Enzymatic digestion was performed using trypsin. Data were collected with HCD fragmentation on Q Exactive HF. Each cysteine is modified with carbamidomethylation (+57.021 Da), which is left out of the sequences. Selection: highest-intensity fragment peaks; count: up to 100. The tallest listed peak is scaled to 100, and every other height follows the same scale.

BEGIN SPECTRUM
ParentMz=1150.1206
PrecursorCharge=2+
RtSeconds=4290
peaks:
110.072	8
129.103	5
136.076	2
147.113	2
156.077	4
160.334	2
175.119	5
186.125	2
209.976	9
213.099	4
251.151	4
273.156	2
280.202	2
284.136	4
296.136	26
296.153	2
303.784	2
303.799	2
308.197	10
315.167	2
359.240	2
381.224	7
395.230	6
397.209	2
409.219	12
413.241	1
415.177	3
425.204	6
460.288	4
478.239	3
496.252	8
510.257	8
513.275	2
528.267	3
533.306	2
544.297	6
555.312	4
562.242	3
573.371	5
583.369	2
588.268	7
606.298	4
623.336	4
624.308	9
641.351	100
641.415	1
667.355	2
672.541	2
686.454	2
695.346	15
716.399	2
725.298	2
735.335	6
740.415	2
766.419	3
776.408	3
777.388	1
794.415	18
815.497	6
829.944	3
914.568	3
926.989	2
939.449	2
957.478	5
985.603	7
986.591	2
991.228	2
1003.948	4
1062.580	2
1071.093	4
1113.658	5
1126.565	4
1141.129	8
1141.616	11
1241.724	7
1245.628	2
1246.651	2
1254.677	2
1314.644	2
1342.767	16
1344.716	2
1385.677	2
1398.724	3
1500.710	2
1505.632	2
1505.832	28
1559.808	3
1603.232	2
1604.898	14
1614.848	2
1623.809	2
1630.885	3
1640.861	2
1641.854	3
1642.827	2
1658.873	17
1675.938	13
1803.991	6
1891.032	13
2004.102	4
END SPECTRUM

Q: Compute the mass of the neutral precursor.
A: 2298.227 Da [(m/z − 1.00728) × 2].

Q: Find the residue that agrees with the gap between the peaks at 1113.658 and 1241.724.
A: The match is glutamine (Q): gap 128.066, residue mass 128.059.

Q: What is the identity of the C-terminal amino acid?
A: That is arginine (R).

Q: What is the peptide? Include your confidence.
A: TGHLSQAVYTQQAVEILTALR
Match confidence: high, 90%

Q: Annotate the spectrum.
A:
ion	m/z
imm(H)	110.072
imm(Y)	136.076
y1	175.119
internal HL	251.151
b3	296.136
y3	359.240
a4	381.224
b4	409.219
internal AVEI	413.241
y4	460.288
b5-H2O	478.239
b5	496.252
y5	573.371
b6-H2O	606.298
b6	624.308
a7	667.355
y6	686.454
b7	695.346
a8	766.419
b8-H2O	776.408
b8-NH3	777.388
b8	794.415
y7	815.497
y8	914.568
b9	957.478
y9	985.603
y19-NH3(2+)	1062.580
y19(2+)	1071.093
y10	1113.658
prec-H2O(2+)	1141.129
prec-NH3(2+)	1141.616
y11	1241.724
b12	1314.644
y12	1342.767
b13	1385.677
y13	1505.832
y14	1604.898
y15	1675.938
y16	1803.991
y17	1891.032
y18	2004.102

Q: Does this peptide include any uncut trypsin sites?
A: Missed sites: 0.

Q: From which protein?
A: Protein LZIC-like (LOC116291430, A0A6P8HHN3, Actinia tenebrosa), residues 119 to 139.

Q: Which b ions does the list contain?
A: b3, b4, b5, b6, b7, b8, b9, b12 and b13.